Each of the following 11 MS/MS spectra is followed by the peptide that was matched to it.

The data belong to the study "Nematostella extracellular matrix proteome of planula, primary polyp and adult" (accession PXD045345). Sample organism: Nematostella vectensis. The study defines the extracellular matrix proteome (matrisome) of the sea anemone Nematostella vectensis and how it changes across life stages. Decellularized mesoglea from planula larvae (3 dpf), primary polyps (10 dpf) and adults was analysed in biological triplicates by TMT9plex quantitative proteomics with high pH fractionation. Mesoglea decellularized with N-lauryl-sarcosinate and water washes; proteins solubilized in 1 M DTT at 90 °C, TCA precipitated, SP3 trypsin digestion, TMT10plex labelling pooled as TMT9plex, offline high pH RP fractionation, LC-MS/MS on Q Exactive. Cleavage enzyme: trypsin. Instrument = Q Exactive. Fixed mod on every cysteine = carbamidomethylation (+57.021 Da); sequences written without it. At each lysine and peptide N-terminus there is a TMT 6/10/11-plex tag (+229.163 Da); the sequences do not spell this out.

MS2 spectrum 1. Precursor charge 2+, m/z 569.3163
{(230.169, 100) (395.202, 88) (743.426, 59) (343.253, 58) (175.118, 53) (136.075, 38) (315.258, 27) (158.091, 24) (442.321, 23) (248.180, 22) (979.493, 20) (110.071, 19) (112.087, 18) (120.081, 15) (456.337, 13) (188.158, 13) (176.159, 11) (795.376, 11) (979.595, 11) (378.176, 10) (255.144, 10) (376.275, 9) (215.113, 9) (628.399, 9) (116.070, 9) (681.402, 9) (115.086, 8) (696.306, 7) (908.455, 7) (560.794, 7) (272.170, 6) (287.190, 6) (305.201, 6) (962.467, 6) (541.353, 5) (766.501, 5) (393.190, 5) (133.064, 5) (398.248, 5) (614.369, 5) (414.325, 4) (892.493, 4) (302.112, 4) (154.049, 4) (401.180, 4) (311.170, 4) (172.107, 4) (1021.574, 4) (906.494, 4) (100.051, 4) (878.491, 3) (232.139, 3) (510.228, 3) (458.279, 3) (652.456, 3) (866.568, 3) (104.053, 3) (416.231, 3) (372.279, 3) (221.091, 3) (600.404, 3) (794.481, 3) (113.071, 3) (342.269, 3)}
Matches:
1) LVWDYGR (prob. 0.99)
Annotation: 112.087 is imm(R-17); 136.075 is imm(Y); 158.091 is y_1-17; 175.118 is y_1; 215.113 is y_2-17; 221.091 is internal YG; 230.169 is cleaved tag; 232.139 is y_2; 302.112 is internal WD; 315.258 is a_1; 343.253 is b_1; 378.176 is y_3-17; 395.202 is y_3; 401.180 is internal VWD; 414.325 is a_2; 442.321 is b_2; 510.228 is y_4; 600.404 is a_3; 628.399 is b_3; 696.306 is y_5; 743.426 is b_4; 795.376 is y_6; 878.491 is a_5; 906.494 is b_5

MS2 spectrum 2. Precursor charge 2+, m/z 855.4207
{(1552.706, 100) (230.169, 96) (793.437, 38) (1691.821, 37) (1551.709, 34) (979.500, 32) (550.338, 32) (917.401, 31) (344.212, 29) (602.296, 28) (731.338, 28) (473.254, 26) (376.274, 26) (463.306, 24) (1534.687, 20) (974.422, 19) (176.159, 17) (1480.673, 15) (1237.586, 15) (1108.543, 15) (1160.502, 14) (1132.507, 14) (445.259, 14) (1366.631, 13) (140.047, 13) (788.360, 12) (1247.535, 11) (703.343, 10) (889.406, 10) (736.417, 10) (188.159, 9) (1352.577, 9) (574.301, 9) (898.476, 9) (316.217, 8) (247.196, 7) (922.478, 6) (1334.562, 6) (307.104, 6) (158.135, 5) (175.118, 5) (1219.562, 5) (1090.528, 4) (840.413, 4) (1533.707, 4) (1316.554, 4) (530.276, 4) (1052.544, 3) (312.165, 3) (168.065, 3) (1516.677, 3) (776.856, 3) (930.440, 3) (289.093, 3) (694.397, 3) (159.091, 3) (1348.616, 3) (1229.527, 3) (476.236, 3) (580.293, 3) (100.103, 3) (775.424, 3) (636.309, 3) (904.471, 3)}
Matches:
1) NEEEGEGWSSK (prob. 0.99)
Annotation: 159.091 is imm(W); 230.169 is cleaved tag; 316.217 is a_1; 344.212 is b_1; 376.274 is y_1; 445.259 is a_2; 463.306 is y_2; 473.254 is b_2; 550.338 is y_3; 574.301 is a_3; 602.296 is b_3; 703.343 is a_4; 731.338 is b_4; 736.417 is y_4; 775.424 is y_5-18; 788.360 is b_5; 793.437 is y_5; 889.406 is a_6; 904.471 is y_6-18; 917.401 is b_6; 922.478 is y_6; 974.422 is b_7; 979.500 is y_7; 1090.528 is y_8-18; 1108.543 is y_8; 1132.507 is a_8; 1160.502 is b_8; 1229.527 is b_9-18; 1237.586 is y_9; 1247.535 is b_9; 1316.554 is b_10-18; 1334.562 is b_10; 1348.616 is y_10-18; 1366.631 is y_10

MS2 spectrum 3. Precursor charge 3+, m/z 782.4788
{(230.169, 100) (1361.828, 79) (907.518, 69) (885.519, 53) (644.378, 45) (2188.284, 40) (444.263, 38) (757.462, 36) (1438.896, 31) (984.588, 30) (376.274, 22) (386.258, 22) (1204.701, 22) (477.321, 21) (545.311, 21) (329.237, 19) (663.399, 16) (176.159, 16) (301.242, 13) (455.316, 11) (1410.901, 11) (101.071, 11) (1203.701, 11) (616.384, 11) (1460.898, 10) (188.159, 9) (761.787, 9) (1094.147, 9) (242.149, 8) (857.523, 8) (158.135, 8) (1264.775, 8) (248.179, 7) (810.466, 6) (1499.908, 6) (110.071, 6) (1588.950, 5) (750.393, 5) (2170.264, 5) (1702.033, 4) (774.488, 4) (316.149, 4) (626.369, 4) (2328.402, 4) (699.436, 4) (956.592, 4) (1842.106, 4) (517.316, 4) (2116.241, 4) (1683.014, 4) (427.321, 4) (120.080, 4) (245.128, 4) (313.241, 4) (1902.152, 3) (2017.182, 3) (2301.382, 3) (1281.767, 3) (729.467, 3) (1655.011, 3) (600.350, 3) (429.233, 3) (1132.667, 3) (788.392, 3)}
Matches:
1) VDTVIQVPKPFWTK (prob. 0.99)
Annotation: 101.071 is imm(Q); 120.080 is imm(F); 230.169 is cleaved tag; 242.149 is internal IQ; 245.128 is internal PF; 301.242 is a_1; 316.149 is internal DTV; 329.237 is b_1; 376.274 is y_1; 427.321 is internal PK-28; 429.233 is internal DTVI; 444.263 is b_2; 455.316 is internal PK; 477.321 is y_2; 517.316 is a_3; 545.311 is b_3; 616.384 is a_4; 626.369 is b_4-18; 644.378 is b_4; 663.399 is y_3; 699.436 is internal PKPF; 729.467 is a_5; 757.462 is b_5; 810.466 is y_4; 857.523 is a_6; 885.519 is b_6; 907.518 is y_5; 956.592 is a_7; 984.588 is b_7; 1264.775 is y_6; 1361.828 is y_7; 1410.901 is a_9; 1438.896 is b_9; 1460.898 is y_8; 1588.950 is y_9; 1655.011 is a_11; 1683.014 is b_11; 1702.033 is y_10; 1902.152 is y_12; 2017.182 is y_13

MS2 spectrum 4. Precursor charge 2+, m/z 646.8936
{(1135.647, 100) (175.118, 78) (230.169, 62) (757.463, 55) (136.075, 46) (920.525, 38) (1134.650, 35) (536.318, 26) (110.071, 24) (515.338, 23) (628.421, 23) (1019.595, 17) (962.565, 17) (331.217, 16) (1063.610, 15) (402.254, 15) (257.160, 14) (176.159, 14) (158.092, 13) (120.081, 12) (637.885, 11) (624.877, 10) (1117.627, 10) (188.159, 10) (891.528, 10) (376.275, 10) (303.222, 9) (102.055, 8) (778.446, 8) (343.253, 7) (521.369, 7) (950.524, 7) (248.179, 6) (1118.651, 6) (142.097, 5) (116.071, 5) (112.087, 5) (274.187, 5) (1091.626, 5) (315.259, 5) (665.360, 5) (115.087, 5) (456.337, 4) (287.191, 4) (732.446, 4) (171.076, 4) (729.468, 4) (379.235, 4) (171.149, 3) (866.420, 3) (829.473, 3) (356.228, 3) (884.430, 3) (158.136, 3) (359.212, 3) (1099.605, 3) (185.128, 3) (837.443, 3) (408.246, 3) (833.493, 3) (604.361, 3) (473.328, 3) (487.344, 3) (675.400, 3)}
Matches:
1) TALLEYVVR (prob. 0.99)
Annotation: 102.055 is imm(E); 112.087 is imm(R-17); 136.075 is imm(Y); 158.092 is y_1-17; 175.118 is y_1; 185.128 is internal AL; 230.169 is cleaved tag; 257.160 is y_2-17; 274.187 is y_2; 303.222 is a_1; 331.217 is b_1; 356.228 is y_3-17; 402.254 is b_2; 487.344 is a_3; 515.338 is b_3; 536.318 is y_4; 628.421 is b_4; 637.885 is p-18^2+; 665.360 is y_5; 729.468 is a_5; 757.463 is b_5; 778.446 is y_6; 891.528 is y_7; 920.525 is b_6; 962.565 is y_8; 1019.595 is b_7

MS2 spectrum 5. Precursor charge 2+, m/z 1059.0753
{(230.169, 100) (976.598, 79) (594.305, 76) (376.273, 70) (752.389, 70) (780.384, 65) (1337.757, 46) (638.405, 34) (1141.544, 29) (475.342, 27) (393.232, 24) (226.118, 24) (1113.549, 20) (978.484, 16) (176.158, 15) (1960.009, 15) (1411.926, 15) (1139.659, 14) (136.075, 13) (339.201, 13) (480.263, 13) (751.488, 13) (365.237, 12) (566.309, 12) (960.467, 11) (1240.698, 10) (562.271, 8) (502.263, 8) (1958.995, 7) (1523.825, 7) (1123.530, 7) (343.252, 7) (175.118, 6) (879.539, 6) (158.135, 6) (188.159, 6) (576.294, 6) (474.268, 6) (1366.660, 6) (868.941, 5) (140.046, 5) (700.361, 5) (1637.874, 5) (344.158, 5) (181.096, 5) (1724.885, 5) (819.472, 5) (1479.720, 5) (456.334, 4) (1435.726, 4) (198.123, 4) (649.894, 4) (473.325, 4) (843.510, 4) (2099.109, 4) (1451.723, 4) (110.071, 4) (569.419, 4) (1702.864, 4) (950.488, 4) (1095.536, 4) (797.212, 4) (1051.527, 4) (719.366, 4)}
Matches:
1) YSNWPTYPQLYVK (prob. 0.99)
Annotation: 136.075 is imm(Y); 198.123 is internal PQ-28; 226.118 is internal PQ; 230.169 is cleaved tag; 339.201 is internal PQL; 365.237 is a_1; 376.273 is y_1; 393.232 is b_1; 475.342 is y_2; 480.263 is b_2; 502.263 is internal YPQL; 566.309 is a_3; 576.294 is b_3-18; 594.305 is b_3; 638.405 is y_3; 700.361 is internal PTYPQL; 751.488 is y_4; 752.389 is a_4; 780.384 is b_4; 879.539 is y_5; 950.488 is a_6; 960.467 is b_6-18; 976.598 is y_6; 978.484 is b_6; 1113.549 is a_7; 1123.530 is b_7-18; 1139.659 is y_7; 1141.544 is b_7; 1240.698 is y_8; 1337.757 is y_9; 1366.660 is b_9; 1523.825 is y_10; 1637.874 is y_11

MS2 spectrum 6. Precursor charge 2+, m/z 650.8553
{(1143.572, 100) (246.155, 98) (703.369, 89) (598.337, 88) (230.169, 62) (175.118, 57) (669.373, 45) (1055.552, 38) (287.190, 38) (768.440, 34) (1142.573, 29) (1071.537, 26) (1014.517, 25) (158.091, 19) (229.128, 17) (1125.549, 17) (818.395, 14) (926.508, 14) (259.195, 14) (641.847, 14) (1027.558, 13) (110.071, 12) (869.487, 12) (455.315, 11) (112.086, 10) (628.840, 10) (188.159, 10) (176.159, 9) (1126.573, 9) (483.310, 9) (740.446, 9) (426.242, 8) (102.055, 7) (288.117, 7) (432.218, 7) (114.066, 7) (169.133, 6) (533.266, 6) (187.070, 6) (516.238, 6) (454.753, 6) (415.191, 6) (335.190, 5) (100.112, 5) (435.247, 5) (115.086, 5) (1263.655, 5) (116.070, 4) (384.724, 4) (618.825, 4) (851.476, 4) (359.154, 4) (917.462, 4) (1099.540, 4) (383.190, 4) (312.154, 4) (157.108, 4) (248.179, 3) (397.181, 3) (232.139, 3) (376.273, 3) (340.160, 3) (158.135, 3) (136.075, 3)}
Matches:
1) GPVDAVTGEAR (prob. 0.99)
Annotation: 102.055 is imm(E); 112.086 is imm(R-17); 157.108 is y_1-18; 158.091 is y_1-17; 175.118 is y_1; 187.070 is internal DA; 229.128 is y_2-17; 230.169 is cleaved tag; 246.155 is y_2; 259.195 is a_1; 287.190 is b_1; 288.117 is internal TGE; 312.154 is internal PVD; 359.154 is internal TGEA; 383.190 is internal PVDA; 415.191 is y_4-17; 432.218 is y_4; 455.315 is a_3; 483.310 is b_3; 516.238 is y_5-17; 533.266 is y_5; 598.337 is b_4; 641.847 is p-18^2+; 669.373 is b_5; 703.369 is y_7; 740.446 is a_6; 768.440 is b_6; 818.395 is y_8; 851.476 is b_7-18; 869.487 is b_7; 917.462 is y_9; 926.508 is b_8; 1014.517 is y_10; 1027.558 is a_9; 1055.552 is b_9

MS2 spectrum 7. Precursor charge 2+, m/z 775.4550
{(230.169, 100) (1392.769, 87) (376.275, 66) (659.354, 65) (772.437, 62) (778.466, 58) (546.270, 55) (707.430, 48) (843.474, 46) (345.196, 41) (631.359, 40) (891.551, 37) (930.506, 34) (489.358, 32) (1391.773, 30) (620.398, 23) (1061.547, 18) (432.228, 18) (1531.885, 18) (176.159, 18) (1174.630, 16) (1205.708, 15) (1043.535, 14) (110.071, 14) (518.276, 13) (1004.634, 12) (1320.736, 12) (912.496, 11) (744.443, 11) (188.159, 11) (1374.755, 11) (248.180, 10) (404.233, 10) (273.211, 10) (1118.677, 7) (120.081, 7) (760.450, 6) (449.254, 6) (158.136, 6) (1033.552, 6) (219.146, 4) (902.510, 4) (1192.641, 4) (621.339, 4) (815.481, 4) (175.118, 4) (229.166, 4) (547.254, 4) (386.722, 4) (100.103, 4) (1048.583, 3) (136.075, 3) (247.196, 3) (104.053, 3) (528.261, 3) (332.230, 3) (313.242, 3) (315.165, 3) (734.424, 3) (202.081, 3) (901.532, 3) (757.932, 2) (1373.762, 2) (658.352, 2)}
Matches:
1) DSNLLASMLK (prob. 0.99)
Annotation: 104.053 is imm(M); 202.081 is internal SN; 230.169 is cleaved tag; 315.165 is internal SNL; 345.196 is b_1; 376.275 is y_1; 404.233 is a_2; 432.228 is b_2; 489.358 is y_2; 518.276 is a_3; 528.261 is b_3-18; 546.270 is b_3; 620.398 is y_3; 631.359 is a_4; 659.354 is b_4; 707.430 is y_4; 744.443 is a_5; 760.450 is y_5-18; 772.437 is b_5; 778.466 is y_5; 815.481 is a_6; 843.474 is b_6; 891.551 is y_6; 902.510 is a_7; 912.496 is b_7-18; 930.506 is b_7; 1004.634 is y_7; 1033.552 is a_8; 1043.535 is b_8-18; 1061.547 is b_8; 1118.677 is y_8; 1174.630 is b_9; 1205.708 is y_9

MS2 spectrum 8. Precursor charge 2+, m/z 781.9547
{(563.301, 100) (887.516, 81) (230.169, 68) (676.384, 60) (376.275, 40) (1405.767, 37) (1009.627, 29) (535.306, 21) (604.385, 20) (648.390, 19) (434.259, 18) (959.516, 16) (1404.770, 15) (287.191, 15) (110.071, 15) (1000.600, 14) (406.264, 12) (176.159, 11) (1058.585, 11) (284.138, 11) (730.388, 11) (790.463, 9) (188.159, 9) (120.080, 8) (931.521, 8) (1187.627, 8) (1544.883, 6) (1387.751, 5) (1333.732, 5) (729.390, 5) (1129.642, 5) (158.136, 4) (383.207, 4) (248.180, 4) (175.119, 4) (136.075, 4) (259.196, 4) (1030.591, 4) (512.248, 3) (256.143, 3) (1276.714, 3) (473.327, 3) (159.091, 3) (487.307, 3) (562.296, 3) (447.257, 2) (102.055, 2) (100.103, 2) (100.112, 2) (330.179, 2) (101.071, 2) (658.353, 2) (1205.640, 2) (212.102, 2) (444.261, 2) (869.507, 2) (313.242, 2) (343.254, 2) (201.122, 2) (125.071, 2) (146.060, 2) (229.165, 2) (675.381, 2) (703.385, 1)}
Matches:
1) GFELPWVEK (prob. 0.99)
Annotation: 102.055 is imm(E); 120.080 is imm(F); 159.091 is imm(W); 230.169 is cleaved tag; 256.143 is internal PW-28; 259.196 is a_1; 284.138 is internal PW; 287.191 is b_1; 376.275 is y_1; 383.207 is internal PWV; 406.264 is a_2; 434.259 is b_2; 444.261 is y_5^2+; 487.307 is y_2-18; 512.248 is internal PWVE; 535.306 is a_3; 563.301 is b_3; 604.385 is y_3; 648.390 is a_4; 676.384 is b_4; 790.463 is y_4; 869.507 is y_5-18; 887.516 is y_5; 931.521 is a_6; 959.516 is b_6; 1000.600 is y_6; 1030.591 is a_7; 1058.585 is b_7; 1129.642 is y_7; 1187.627 is b_8; 1276.714 is y_8

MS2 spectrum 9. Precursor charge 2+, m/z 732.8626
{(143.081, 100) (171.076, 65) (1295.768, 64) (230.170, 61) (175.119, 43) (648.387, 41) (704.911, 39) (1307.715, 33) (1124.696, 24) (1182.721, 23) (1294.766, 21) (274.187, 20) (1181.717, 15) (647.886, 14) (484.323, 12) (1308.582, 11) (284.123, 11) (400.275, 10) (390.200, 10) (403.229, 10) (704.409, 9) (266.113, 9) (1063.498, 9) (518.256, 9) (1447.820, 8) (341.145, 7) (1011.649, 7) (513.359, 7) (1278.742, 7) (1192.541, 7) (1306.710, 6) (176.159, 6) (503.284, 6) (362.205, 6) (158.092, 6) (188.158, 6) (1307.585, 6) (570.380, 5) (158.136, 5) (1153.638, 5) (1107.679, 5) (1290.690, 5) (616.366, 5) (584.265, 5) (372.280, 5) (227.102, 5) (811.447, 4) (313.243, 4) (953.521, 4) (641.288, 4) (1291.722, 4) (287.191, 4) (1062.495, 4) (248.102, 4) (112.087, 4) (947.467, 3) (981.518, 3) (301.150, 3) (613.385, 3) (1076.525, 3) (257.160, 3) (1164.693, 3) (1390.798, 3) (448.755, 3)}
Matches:
1) CLLDTDDEVR (prob. 0.90)
Annotation: 112.087 is imm(R-17); 158.092 is y_1-17; 175.119 is y_1; 230.170 is cleaved tag; 257.160 is y_2-17; 274.187 is y_2; 362.205 is a_1; 390.200 is b_1; 403.229 is y_3; 503.284 is b_2; 518.256 is y_4; 616.366 is b_3; 947.467 is b_6; 1062.495 is b_7

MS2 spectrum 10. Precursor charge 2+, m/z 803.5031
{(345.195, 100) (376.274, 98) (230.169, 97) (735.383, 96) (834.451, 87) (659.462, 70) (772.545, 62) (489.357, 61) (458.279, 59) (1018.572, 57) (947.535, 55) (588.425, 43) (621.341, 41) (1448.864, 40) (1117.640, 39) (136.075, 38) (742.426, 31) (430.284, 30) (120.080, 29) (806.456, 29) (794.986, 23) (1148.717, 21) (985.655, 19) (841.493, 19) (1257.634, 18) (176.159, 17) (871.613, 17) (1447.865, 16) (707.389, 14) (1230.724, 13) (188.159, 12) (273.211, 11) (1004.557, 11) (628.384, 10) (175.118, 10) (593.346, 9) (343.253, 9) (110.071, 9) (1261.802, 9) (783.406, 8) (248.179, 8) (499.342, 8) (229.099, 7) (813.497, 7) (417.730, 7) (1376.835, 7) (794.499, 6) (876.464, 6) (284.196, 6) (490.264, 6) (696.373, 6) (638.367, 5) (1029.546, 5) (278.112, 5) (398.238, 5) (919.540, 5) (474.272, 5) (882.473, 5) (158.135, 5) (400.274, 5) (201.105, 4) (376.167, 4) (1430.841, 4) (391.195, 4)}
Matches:
1) DIYNVIAVIK (prob. 0.99)
Annotation: 136.075 is imm(Y); 230.169 is cleaved tag; 278.112 is internal YN; 284.196 is internal VIA; 345.195 is b_1; 376.274 is y_1; 391.195 is internal IYN; 398.238 is internal NVIA; 430.284 is a_2; 458.279 is b_2; 489.357 is y_2; 490.264 is internal IYNV; 588.425 is y_3; 593.346 is a_3; 621.341 is b_3; 659.462 is y_4; 707.389 is a_4; 735.383 is b_4; 772.545 is y_5; 794.499 is p-18^2+; 794.986 is p-17^2+; 806.456 is a_5; 834.451 is b_5; 871.613 is y_6; 919.540 is a_6; 947.535 is b_6; 985.655 is y_7; 1018.572 is b_7; 1117.640 is b_8; 1148.717 is y_8; 1230.724 is b_9; 1261.802 is y_9

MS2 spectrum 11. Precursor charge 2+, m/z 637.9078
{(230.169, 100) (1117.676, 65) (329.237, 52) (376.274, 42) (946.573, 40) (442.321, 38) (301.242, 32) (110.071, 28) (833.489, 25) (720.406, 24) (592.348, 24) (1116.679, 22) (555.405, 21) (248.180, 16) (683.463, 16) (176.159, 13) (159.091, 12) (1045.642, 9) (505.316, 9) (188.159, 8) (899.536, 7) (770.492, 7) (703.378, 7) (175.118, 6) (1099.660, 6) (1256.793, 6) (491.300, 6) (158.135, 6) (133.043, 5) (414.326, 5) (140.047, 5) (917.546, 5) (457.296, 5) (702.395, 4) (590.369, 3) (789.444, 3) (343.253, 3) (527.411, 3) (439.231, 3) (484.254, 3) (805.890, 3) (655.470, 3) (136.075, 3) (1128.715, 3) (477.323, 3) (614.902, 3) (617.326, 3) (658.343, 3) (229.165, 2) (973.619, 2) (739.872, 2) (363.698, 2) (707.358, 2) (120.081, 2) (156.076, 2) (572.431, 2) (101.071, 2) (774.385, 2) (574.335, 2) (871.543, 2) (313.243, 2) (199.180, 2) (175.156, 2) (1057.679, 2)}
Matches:
1) VLLQSEK (prob. 0.99)
Annotation: 101.071 is imm(Q); 230.169 is cleaved tag; 301.242 is a_1; 329.237 is b_1; 376.274 is y_1; 414.326 is a_2; 442.321 is b_2; 505.316 is y_2; 527.411 is a_3; 555.405 is b_3; 574.335 is y_3-18; 592.348 is y_3; 655.470 is a_4; 683.463 is b_4; 702.395 is y_4-18; 703.378 is y_4-17; 720.406 is y_4; 770.492 is b_5; 833.489 is y_5; 871.543 is a_6; 899.536 is b_6; 946.573 is y_6